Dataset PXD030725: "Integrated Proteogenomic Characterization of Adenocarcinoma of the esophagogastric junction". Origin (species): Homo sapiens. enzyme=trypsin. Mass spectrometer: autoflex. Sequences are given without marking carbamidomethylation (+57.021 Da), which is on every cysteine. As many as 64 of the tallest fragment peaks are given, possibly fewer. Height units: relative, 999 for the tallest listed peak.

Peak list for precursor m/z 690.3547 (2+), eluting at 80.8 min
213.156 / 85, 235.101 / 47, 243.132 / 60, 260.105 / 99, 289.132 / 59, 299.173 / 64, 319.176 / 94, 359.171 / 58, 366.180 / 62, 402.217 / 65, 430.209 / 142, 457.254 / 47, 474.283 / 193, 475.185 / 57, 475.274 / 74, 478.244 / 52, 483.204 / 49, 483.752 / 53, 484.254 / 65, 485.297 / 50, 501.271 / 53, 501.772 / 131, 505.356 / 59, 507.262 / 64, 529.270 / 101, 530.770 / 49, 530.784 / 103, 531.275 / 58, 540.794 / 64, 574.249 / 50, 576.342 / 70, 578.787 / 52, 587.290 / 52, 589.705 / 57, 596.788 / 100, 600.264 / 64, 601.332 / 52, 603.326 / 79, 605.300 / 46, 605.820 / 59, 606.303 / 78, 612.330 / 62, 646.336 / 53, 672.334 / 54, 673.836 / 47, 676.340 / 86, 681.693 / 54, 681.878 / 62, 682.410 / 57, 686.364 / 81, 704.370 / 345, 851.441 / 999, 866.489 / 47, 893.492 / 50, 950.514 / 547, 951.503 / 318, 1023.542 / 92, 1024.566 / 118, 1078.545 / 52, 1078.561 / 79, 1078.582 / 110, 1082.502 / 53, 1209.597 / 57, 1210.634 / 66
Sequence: AVMQVFTEWLR (firm)
Modified residues: none; Molecular formula: C64H98N16O16S; Share of listed intensity explained: 52%; From protein: Integrator complex assembly factor BRAT1 (BRAT1, Q6PJG6); Residues: 611-621; Order not shown by the fragments: A1-V2, W9-R11
Explained peaks:
  260.105 MQ internal
  359.171 VMQ internal
  402.217 a4
  430.209 b4
  457.254 y3-NH3
  474.283 y3
  529.270 b5
  530.784 y8-H2O²⁺
  531.275 y8-NH3²⁺
  596.788 y9-NH3²⁺
  603.326 y4
  605.300 y9²⁺
  646.336 y10-NH3²⁺
  676.340 b6
  686.364 y5-H2O
  704.370 y5
  851.441 y6
  950.514 y7
  1078.561 y8
  1209.597 y9